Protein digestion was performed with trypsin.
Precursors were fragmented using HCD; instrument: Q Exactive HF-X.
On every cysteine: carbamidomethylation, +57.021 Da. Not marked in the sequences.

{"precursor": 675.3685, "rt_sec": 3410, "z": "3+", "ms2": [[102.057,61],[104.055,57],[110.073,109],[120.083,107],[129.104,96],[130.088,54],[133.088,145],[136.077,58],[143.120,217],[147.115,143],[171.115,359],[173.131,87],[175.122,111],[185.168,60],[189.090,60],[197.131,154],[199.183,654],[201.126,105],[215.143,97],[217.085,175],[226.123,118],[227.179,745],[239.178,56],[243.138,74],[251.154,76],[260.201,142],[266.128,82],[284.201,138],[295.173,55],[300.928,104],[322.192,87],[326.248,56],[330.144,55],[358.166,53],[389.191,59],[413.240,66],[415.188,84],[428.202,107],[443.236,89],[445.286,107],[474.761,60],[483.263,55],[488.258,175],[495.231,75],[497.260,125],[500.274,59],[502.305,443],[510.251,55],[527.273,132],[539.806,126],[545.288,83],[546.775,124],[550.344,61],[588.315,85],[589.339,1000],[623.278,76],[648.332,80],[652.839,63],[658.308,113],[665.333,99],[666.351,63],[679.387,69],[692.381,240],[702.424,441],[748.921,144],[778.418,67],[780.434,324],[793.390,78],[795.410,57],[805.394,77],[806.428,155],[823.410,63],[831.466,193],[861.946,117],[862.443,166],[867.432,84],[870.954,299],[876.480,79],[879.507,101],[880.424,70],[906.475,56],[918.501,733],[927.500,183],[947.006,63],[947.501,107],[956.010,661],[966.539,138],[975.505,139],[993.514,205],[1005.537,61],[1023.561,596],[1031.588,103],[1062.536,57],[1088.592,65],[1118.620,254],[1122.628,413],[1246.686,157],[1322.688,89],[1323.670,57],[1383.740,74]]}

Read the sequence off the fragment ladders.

At charge 3+, a precursor m/z of 675.3685 gives a neutral mass of 2023.084 Da.

y series (read from the C-terminus; start 19.018, water plus a proton):
y1 147.115: +128.097 = K
y2 260.201: +113.086 = L/I
y4 445.286: +185.085 = a gap that could be A + N, or G + Q
y5 502.305: +57.019 = G
y6 589.339: +87.034 = S
y7 702.424: +113.085 = L/I
y8 831.466: +129.042 = E
y9 918.501: +87.035 = S
y10 1031.588: +113.087 = L/I
y11 1118.620: +87.032 = S
y12 1246.686: +128.066 = Q
y13 1383.740: +137.054 = H
Going from the last y ion to the whole peptide (MH+): 640.35 = a gap that this step does not resolve

b series (read from the N-terminus; start 1.007, a proton):
b2 171.115: +170.108 = a gap that could be A + V, or G + L/I
b3 284.201: +113.086 = L/I
b? 778.418: +494.217 = a gap that this step does not resolve
b? 906.475: +128.057 = Q
b? 993.514: +87.039 = S
b? 1322.688: +329.174 = a gap that this step does not resolve

The complement of y 1383.740 lies 357.16 from b 284.201: a gap that this step does not resolve

Combined: <170.108>L<357.16>HQSLSELSG<185.085>LK. These steps give only the mass of each gap. Mass does not tell L from I, so L stands for either.

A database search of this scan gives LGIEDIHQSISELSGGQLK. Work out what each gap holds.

Gap 170.108 -> LG (170.106)
Gap 357.16 -> EDI (357.154)
Gap 185.085 -> GQ (185.080)
Calculated mass 2023.059 Da; observed 2023.084 Da.

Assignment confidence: 99%
Peak assignments: 102.057 = Imm-E; 110.073 = Imm-H; 129.104 = y1-H2O+; 130.088 = y1-NH3+; 143.120 = a2+; 147.115 = y1+; 171.115 = b2+; 173.131 = int. SI-CO; 189.090 = int. SE-CO; 201.126 = int. SI; 215.143 = int. IE-CO; 217.085 = int. SE; 243.138 = int. IE; 251.154 = int. IH; 260.201 = y2+; 266.128 = int. HQ; 284.201 = b3+; 295.173 = y6++; 330.144 = int. SGGQ; 358.166 = int. IED; 415.188 = int. GIED; 445.286 = y4+; 488.258 = b9-H2O++; 497.260 = b9++; 502.305 = y5+; 545.288 = b10-NH3++; 588.315 = b11-H2O++; 589.339 = y6+; 652.839 = b12-H2O++; 692.381 = y13++; 702.424 = y7+; 748.921 = y14++; 778.418 = b7+; 806.428 = y15++; 831.466 = y8+; 861.946 = y16-H2O++; 862.443 = y16-NH3++; 870.954 = y16++; 906.475 = b8+; 918.501 = y9+; 927.500 = y17++; 947.006 = y18-H2O++; 947.501 = y18-NH3++; 956.010 = y18++; 975.505 = b9-H2O+; 993.514 = b9+; 1031.588 = y10+; 1088.592 = b10-H2O+; 1118.620 = y11+; 1246.686 = y12+; 1322.688 = b12+; 1383.740 = y13+
Apparently also in the isolation window: LLVGSVTEYVIR, charge 2, m/z 674.90; its peaks: 175.122 = y1+; 227.179 = b2+; 326.248 = b3+; 550.344 = y4+; 679.387 = y5+; 780.434 = y6+; 879.507 = y7+; 966.539 = y8+; 1023.561 = y9+; 1122.628 = y10+